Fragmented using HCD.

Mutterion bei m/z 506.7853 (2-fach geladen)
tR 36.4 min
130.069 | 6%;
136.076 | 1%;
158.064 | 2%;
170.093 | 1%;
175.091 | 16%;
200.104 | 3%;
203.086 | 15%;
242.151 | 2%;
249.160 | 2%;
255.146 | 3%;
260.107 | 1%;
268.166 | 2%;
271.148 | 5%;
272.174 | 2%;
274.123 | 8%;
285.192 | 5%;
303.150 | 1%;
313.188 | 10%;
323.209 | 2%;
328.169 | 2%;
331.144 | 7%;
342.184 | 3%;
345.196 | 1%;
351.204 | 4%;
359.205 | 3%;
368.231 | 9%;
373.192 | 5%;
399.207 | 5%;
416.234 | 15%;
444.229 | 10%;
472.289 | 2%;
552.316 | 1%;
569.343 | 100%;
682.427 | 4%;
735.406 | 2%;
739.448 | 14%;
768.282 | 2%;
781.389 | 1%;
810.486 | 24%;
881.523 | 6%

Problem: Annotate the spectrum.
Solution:
| m/z | ion |
|---|---|
| 272.174 | y2 +PR |
| 359.205 | y3 +S |
| 472.289 | y4 +L |
| 569.343 | y5 +P |
| 682.427 | y6 +L |
| 739.448 | y7 +G |
| 810.486 | y8 +A |
| 881.523 | y9 +A |
| 203.086 | b2 +MA |
| 274.123 | b3 +A |
| 331.144 | b4 +G |
| 444.229 | b5 +L |
| 255.146 | y2-NH3 |
| 552.316 | y5-NH3 |
| 175.091 | a2 |
| 303.150 | a4 |
| 416.234 | a5 |
| 200.104 | int(AAG) |
| 242.151 | int(AGL) |
| 268.166 | int(GLP) |
| 313.188 | int(AAGL) |

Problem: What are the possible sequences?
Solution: MAAGLPLSPR
Confidence: 99%

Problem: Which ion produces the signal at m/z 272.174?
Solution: m/z 272.174 is y2: the last 2 residues (PR), charge 1+.

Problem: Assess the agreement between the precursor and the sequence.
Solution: Error +2.5 ppm vs. calculated m/z 506.7840.

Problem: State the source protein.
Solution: Disabled homolog 2-interacting protein (DAB2IP, Q5VWQ8), residues 835 to 844.

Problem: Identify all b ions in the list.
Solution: b2, b3, b4 and b5.